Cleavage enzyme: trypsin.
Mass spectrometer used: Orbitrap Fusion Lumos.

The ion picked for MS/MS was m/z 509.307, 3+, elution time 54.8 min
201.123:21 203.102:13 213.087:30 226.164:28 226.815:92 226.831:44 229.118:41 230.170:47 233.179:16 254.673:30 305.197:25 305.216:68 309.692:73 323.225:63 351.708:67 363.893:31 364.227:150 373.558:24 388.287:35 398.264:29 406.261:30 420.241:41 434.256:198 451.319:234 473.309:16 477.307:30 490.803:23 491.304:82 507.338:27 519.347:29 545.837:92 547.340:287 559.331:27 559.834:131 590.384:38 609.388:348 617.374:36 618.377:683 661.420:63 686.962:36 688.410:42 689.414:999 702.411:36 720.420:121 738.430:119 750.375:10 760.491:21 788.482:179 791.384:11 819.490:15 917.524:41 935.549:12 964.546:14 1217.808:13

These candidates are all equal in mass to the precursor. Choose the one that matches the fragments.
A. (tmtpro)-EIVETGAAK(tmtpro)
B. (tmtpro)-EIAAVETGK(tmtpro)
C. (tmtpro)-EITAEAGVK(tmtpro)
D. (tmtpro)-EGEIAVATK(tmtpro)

Choice B ((tmtpro)-EIAAVETGK(tmtpro)). b and y ions with a match: 4 for A, 12 for B, 4 for C and 3 for D.

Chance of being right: 0.99
Fragment matches: int. VE-28 = 201.12, y1^2+ = 226.16, int. VE = 229.12, y2^2+ = 254.67, y3^2+ = 305.20, intact tag = 305.22, a1 = 406.26, b1 = 434.26, y1 = 451.32, a2 = 519.35, b2 = 547.34, a3 = 590.38, y3 = 609.39, b3 = 618.38, a4 = 661.42, b4 = 689.41, y4-18 = 720.42, y4 = 738.43, a5 = 760.49, b5 = 788.48, y5-18 = 819.49, b6 = 917.52